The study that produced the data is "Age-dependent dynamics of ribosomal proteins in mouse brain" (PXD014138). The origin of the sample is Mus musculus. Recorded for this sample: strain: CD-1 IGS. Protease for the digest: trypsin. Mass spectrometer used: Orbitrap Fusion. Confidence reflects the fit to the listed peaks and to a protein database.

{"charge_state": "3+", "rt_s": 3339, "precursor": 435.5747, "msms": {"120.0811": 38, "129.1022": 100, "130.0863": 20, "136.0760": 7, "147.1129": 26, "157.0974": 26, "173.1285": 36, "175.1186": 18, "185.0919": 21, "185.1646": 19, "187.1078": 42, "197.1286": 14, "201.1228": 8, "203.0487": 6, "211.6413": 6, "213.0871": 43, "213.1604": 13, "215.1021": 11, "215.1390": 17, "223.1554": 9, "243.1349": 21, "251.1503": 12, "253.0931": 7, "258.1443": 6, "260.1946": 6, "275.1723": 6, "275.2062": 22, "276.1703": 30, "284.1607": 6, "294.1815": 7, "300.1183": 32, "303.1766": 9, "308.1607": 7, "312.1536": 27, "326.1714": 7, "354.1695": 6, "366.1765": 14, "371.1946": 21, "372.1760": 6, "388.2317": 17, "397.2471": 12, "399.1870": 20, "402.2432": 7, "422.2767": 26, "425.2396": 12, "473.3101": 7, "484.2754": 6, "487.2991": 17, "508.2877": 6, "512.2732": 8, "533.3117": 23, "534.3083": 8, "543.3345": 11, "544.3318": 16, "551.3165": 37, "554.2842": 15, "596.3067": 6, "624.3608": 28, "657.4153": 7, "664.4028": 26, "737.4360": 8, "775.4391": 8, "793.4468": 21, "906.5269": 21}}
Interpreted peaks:
y1 +K	147.1129
y2 +K	275.2062
y3 +F	422.2767
y3 2+	211.6413
y4 +E	551.3165
y5 +I	664.4028
y6 +E	793.4468
y7 +L	906.5269
b2 +SP	185.0919
b3 +D	300.1183
b4 +V	399.1870
b5 +L	512.2732
y1-H2O	129.1022
y1-NH3	130.0863
y4-H2O	533.3117
y6-H2O	775.4391
a2	157.0974
a4	371.1946
a5	484.2754
internal PDV	312.1536
internal EIE	372.1760
internal PDVL	425.2396
internal PDVLE	554.2842
imm F	120.0811
ID: SPDVLEIEFKK
P(correct): 99%
Elemental formula: C60H97N13O19; Calculated mass: 1303.7024 Da; Precursor mass error: -0.1 ppm; Intensity explained: 51%; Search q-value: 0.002; Source protein: Argininosuccinate synthase (Ass1, P16460); Protein positions: 219-229; Protein's organism: Mus musculus; Measured neutral mass: 1303.702 Da; Residues whose order the peaks leave open: S1-P2